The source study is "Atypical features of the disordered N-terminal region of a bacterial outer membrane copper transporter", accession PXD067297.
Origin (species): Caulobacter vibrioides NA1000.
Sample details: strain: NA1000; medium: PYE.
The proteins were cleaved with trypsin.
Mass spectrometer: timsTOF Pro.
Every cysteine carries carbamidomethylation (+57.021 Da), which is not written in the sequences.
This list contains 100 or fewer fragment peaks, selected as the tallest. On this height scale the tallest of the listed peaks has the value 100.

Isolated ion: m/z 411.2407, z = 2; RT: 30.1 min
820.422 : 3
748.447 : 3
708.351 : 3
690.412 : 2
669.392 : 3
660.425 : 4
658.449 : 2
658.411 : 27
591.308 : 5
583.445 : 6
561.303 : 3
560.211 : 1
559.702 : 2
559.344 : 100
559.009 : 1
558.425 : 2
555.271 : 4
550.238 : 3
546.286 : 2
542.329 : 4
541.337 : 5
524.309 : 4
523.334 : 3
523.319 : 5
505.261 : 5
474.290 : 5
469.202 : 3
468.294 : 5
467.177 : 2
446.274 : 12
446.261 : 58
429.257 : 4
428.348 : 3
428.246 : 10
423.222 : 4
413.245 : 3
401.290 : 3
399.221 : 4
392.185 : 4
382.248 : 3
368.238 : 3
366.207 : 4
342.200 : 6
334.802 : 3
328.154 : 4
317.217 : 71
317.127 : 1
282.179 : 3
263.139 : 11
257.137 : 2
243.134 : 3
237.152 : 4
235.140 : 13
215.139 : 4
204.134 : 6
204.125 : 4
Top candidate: YVIELGK (confident)
Modifications: none
Mass error: -3.2 ppm
Bonds covered: 5 of 6
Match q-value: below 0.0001
Protein match: Cysteine desulfurase subunit SufE (sufE, A0A0H3C7C1)
Observed mass: 820.467 Da
Residues whose order the peaks leave open: G6-K7
Peak identities: 204.13: y2, 215.14: internal IE-28, 235.14: a2, 243.13: internal IE, 263.14: b2, 317.22: y3, 342.20: internal VIE, 428.25: y4-18, 446.26: y4, 505.26: b4, 541.34: y5-18, 559.34: y5, 658.41: y6